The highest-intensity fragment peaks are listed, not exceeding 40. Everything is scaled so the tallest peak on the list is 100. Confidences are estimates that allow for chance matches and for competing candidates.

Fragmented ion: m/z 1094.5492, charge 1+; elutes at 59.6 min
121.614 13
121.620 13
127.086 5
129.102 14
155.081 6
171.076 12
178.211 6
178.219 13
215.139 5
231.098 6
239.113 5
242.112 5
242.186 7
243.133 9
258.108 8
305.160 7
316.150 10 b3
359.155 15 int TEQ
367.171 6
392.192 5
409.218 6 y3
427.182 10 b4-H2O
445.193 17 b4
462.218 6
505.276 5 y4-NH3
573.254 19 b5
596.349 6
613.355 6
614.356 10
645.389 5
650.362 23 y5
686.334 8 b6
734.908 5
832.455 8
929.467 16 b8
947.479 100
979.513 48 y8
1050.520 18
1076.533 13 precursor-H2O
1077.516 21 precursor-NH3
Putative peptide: DVTEQISRF
Match probability: 0.99
Formula: C47H75N13O17
Monoisotopic mass: 1093.5404 Da
Precursor error: +1.4 ppm
Matched intensity: 41%
Backbone bonds with an ion: 6 of 8
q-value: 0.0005
Protein match: TATA box-binding protein-associated factor RNA polymerase I subunit C (TAF1C, Q15572)
Organism: Homo sapiens
Precursor neutral mass: 1093.542 Da
Order not fixed by the main ion series: V2-T3, S7-R8

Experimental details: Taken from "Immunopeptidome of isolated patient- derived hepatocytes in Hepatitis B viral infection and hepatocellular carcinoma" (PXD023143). Organism(s): Homo sapiens. Conditions of this sample: extract: HLA-I bound peptides (immunoprecipitation). Enzyme: none (no digestion step). Which instrument and fragmentation? Orbitrap Fusion Lumos and HCD.